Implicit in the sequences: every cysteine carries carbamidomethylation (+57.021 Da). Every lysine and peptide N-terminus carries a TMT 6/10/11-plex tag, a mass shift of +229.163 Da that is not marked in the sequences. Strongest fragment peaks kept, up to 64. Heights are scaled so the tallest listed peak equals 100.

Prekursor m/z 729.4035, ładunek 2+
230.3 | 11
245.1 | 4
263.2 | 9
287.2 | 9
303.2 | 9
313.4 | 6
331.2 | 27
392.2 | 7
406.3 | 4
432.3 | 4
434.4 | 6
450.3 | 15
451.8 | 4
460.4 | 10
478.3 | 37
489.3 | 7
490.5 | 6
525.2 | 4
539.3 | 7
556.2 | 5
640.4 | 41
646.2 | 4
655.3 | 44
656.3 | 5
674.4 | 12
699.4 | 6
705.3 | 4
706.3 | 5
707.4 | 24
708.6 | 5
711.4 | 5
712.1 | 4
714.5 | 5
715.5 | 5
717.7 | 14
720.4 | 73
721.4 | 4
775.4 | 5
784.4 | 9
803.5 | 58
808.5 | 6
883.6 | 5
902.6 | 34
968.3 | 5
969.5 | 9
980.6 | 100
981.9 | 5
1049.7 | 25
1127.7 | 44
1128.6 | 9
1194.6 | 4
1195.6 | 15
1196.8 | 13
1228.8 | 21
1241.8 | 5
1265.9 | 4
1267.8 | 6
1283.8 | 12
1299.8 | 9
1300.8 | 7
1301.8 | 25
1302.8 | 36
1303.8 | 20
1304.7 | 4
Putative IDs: {"TFPVEVFFSR": "almost certain"}
Chemical formula: C68[13C]4H105N14[15N]O17; Monoisotopic mass: 1456.7917 Da; Error: +0.5 ppm; Explained intensity: 58%; Cleavages seen: 8 of 9; Protein match: Pre-mRNA-splicing factor ATP-dependent RNA helicase PRP16 (PAPYR_1186, A0ABQ8USB4); Position in protein: 666-675; Measured neutral mass: 1456.792 Da; Stretches of unproven order: F8-S9
Peak labels: 980.6 = y8 | 720.4 = precursor-H2O++ | 803.5 = b5 | 655.3 = y5 | 1127.7 = y9 | 478.3 = b2 | 902.6 = b6 | 331.2 = b1 | 1049.7 = b7 | 450.3 = a2 | 1283.8 = b9 | 674.4 = b4 | 460.4 = b2-H2O | 1128.6 = y9 13C | 303.2 = a1 | 784.4 = y6 | 392.2 = y3-NH3 | 539.3 = y4-NH3 | 556.2 = y4 | 883.6 = y7 | 1265.9 = b9-H2O | 245.1 = y2-NH3

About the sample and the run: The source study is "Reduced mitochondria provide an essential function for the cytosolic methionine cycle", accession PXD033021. The specimen is from Paratrimastix pyriformis. Experimental condition: material: cells; tmt channels: differential centrifugation subcellular fractions (LOPIT). Proteins were cut into peptides with trypsin. The mass spectrometer used was Orbitrap Fusion, with CID as the fragmentation method. MS2 resolution: low (0.5 m/z tolerance).